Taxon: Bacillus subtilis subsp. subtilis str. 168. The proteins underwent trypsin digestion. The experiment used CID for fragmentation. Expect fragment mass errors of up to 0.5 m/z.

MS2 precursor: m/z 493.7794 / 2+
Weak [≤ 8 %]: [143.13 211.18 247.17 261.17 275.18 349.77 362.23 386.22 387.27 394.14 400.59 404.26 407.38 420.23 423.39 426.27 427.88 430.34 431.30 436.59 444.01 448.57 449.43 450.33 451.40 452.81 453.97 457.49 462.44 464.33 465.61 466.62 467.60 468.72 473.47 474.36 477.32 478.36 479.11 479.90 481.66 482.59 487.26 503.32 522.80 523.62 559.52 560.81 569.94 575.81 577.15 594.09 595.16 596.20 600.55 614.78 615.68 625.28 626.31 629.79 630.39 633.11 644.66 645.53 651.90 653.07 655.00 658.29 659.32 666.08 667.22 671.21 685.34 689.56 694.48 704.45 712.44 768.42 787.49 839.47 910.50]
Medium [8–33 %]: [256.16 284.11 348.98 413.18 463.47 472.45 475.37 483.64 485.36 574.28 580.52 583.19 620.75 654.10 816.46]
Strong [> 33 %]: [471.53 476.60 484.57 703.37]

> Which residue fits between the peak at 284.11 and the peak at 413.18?
The difference is 129.07, which corresponds to glutamate (E), residue mass 129.04.

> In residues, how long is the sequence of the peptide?
Residue count: 8.

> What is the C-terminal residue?
That is lysine (K).

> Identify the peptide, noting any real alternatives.
[+57.0215]-ILEAVEQK
Confidence: good, 90%

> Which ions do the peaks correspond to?
143.13 (a1), 256.16 (a2), 275.18 (y2), 284.11 (b2), 386.22 (y3-H2O), 404.26 (y3), 413.18 (b3), 484.57 (prec-H2O^2), 503.32 (y4), 574.28 (y5), 583.19 (b5), 685.34 (y6-H2O), 703.37 (y6), 704.45 (y6 isotope), 712.44 (b6), 816.46 (y7)

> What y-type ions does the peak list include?
y2, y3, y4, y5, y6 and y7.